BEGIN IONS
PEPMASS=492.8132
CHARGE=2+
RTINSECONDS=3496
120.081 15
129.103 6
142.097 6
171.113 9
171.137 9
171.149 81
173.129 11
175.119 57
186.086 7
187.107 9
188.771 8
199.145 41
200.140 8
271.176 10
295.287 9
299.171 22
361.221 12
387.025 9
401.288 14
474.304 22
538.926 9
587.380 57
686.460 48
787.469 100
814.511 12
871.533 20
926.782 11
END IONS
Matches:
1. IGQVLLSVR 99%
Mods: none | Elemental formula: C44H81N13O12 | Theoretical neutral mass: 983.6128 Da | Precursor mass error: -0.9 ppm | Matched intensity: 46% | Bonds covered: 7 of 8 | Measured neutral mass: 983.612 Da | Stretches of unproven order: S7-V8
Peaks accounted for:
ion	m/z
y1 +R	175.119
y3 +SV	361.221
y4 +L	474.304
y5 +L	587.380
y6 +V	686.460
y7 +Q	814.511
y8 +G	871.533
b2 +IG	171.113
b3 +Q	299.171
a3	271.176
int(GQ)	186.086
int(SV)	187.107

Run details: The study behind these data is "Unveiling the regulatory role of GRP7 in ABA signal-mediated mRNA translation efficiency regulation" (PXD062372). The specimen is from Arabidopsis thaliana. The study examines how abscisic acid signalling regulates mRNA translation efficiency in Arabidopsis through the RNA-binding proteins GRP7 and GRP8. In this proteomics part, FLAG-tagged ribosomal protein eL18 was immunoprecipitated from transgenic seedlings to identify ribosome-associated proteins, with wild-type Col-0 seedlings as the negative control. Recorded for this sample: material: seedlings, 3 days old; strain: Col-0; genotype: pACTIN2::FLAG-eL18y transgenic; extract: anti-FLAG immunoprecipitate; method: in-gel digest, nanoLC-MS/MS Q Exactive. Proteins were digested with trypsin. The fragments were produced by HCD.